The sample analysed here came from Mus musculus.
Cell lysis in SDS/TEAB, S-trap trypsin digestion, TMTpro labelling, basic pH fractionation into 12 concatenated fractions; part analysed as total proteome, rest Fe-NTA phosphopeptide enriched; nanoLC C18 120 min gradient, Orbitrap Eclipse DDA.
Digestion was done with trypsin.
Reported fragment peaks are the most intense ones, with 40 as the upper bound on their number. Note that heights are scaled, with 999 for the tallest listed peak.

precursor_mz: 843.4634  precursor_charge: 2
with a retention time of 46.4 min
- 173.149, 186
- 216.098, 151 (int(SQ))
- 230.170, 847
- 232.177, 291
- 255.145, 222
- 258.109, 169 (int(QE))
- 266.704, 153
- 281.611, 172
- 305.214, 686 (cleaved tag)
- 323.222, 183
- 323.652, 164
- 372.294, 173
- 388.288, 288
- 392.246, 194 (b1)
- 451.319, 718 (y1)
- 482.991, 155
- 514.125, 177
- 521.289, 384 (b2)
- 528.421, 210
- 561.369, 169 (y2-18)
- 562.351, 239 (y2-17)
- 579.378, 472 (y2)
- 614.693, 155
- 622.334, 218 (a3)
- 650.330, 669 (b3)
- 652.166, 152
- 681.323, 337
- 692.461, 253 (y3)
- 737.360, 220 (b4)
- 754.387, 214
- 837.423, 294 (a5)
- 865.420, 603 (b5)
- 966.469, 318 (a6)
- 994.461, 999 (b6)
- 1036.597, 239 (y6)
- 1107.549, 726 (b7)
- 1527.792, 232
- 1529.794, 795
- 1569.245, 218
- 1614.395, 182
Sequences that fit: {"[TMTpro]-SEESQEIQK[TMTpro]": "99%"}
Mods: a TMTpro tag on the N-terminus and a TMTpro tag on K9 | Mass error: -0.4 ppm | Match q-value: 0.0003 | Protein match: Rho-associated protein kinase 2 (Rock2, P70336) | Location: 439-447 | Protein's organism: Mus musculus | Measured neutral mass: 1684.912 Da | Order taken from the database: none